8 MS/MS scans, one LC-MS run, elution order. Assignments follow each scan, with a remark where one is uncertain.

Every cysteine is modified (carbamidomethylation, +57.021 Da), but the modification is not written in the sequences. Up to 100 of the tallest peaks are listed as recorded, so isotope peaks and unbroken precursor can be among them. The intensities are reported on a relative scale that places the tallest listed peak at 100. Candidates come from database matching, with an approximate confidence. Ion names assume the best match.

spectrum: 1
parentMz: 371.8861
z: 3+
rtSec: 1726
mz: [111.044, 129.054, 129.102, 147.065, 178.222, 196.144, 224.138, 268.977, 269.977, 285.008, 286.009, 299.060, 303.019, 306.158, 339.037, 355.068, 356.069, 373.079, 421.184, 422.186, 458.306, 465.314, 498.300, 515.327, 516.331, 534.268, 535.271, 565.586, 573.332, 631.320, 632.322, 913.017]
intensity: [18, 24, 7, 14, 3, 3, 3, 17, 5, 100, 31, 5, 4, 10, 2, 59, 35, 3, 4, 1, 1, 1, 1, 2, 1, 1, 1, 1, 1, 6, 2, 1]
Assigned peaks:
224.138 b2-H2O
306.158 y2
421.184 y3
422.186 y3 isotope
465.314 b4-H2O
534.268 y4
535.271 y4 isotope
631.320 y5
632.322 y5 isotope
First choice: QLIKPLDMR 0.90

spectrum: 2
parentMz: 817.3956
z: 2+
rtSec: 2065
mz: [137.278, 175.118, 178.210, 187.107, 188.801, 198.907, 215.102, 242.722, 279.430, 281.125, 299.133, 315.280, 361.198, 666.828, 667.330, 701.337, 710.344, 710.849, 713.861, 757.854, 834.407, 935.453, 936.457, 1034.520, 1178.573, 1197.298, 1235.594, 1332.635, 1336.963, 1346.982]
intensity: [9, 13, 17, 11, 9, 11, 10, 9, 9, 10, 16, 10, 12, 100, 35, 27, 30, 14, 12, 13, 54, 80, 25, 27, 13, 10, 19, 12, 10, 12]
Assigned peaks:
175.118 y1
187.107 a2
215.102 b2
299.133 int(SPGG)
361.198 y2
666.828 y13++
667.330 y13++ isotope
701.337 y14-H2O++
710.344 y14++
710.849 y14++ isotope
834.407 y7
935.453 y8
936.457 y8 isotope
1034.520 y9
1178.573 y11
1235.594 y12
First choice: VDSPGGSVTGSETVWR 0.99

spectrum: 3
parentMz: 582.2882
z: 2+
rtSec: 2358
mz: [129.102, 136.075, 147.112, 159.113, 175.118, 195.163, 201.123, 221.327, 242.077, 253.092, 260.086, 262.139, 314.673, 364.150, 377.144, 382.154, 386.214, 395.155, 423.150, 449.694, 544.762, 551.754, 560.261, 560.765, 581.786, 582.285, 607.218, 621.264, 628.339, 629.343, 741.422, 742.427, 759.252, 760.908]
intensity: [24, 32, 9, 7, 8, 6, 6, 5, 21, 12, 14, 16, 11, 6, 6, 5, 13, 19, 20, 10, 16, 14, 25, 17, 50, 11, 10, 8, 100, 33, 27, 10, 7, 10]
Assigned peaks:
136.075 Y immonium
175.118 y1
242.077 b3-H2O
260.086 b3
314.673 y5++
395.155 a4
423.150 b4
582.285 prec++
628.339 y5
629.343 y5 isotope
741.422 y6
742.427 y6 isotope
First choice: DSGYLPELNR 0.90

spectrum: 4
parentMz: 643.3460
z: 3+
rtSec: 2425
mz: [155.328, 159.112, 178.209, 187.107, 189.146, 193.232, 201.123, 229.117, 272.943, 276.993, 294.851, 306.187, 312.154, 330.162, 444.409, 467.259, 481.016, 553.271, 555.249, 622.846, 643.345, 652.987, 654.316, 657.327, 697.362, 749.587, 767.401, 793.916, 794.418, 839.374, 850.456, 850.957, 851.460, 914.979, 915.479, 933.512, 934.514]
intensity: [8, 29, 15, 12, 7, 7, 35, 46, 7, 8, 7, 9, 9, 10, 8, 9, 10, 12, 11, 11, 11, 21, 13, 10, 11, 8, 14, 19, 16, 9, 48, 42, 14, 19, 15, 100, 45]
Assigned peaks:
201.123 a2
229.117 b2
467.259 y8++
643.345 prec+++
697.362 b14-H2O++
793.916 y15++
794.418 y15++ isotope
850.456 y16++
850.957 y16++ isotope
851.460 y16++ 2nd isotope
914.979 y17++
915.479 y17++ isotope
933.512 y8
934.514 y8 isotope
First choice: VELTSAASHVPFTAQITR 0.60

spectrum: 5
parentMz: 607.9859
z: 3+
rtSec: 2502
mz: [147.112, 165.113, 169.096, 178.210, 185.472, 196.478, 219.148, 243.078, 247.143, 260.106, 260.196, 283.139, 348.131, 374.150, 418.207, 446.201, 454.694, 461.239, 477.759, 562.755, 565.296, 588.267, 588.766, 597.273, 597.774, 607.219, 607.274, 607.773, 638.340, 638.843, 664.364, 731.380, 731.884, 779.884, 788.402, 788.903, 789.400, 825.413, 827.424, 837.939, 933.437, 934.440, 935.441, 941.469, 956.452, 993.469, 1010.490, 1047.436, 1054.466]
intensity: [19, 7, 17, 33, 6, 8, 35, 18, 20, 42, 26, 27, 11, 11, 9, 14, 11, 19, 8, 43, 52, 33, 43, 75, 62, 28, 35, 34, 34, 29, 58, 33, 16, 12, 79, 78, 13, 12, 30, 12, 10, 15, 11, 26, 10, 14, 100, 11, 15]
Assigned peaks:
219.148 a2
247.143 b2
638.340 y12++
638.843 y12++ isotope
731.380 y13++
731.884 y13++ isotope
779.884 y14-NH3++
788.402 y14++
788.903 y14++ isotope
789.400 y14++ 2nd isotope
837.939 y15++
First choice: FVNWTSPRPFGVGTTR 0.90

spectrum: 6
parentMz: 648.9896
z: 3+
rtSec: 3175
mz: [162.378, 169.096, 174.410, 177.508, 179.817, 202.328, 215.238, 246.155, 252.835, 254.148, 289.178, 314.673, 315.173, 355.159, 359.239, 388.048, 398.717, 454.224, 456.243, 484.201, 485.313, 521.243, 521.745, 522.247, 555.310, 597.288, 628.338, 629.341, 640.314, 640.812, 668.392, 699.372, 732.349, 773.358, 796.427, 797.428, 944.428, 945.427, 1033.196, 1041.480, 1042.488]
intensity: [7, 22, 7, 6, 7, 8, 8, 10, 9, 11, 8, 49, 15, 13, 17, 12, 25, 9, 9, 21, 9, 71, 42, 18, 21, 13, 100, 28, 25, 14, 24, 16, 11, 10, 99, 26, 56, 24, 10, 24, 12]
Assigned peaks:
246.155 y2
254.148 b3-H2O
521.243 y9++
521.745 y9++ isotope
522.247 y9++ 2nd isotope
732.349 y6
944.428 y8
945.427 y8 isotope
1041.480 y9
1042.488 y9 isotope
First choice: GLTLAAVDYPPDDELEAR 0.60

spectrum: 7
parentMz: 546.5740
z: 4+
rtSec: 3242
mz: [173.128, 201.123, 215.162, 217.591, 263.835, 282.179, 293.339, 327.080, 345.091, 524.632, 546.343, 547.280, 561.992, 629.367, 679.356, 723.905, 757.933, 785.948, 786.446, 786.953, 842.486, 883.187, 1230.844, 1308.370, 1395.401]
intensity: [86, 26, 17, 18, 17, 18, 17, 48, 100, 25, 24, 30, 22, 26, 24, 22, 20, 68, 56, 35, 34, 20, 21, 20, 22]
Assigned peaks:
173.128 a2
201.123 b2
282.179 b3-H2O
561.992 y16+++
629.367 y6
785.948 y15++
786.446 y15++ isotope
786.953 y15++ 2nd isotope
842.486 y16++
First choice: SLVSLIGAESLKDKLGLVANR 0.60

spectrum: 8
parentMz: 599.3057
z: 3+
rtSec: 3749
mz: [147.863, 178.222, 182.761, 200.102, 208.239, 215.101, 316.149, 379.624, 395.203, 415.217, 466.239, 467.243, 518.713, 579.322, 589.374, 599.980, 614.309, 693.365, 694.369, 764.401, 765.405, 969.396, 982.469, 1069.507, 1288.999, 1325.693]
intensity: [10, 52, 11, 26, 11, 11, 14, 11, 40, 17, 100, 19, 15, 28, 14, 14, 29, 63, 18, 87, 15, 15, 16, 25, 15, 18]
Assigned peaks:
200.102 b2
215.101 int(DV)
316.149 int(SLD)
395.203 y3
415.217 int(SLDV)
466.239 y4
467.243 y4 isotope
579.322 y5
614.309 b6
693.365 y6
694.369 y6 isotope
764.401 y7
765.405 y7 isotope
982.469 y9
1069.507 y10
First choice: AQSLDVLSSMANIAGYR 0.99

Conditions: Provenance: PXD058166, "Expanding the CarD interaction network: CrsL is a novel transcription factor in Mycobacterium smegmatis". The analysed material came from Mycolicibacterium smegmatis. Sample details: material: cells; genotype: wild type (untagged); time: stationary phase (24 h); medium: Middlebrook 7H9 with 0.2% glycerol and 0.05% Tween 80; extract: anti-FLAG immunoprecipitation eluate. Proteins were proteolysed with trypsin. Fragmentation by HCD; spectra measured on Orbitrap Fusion Lumos.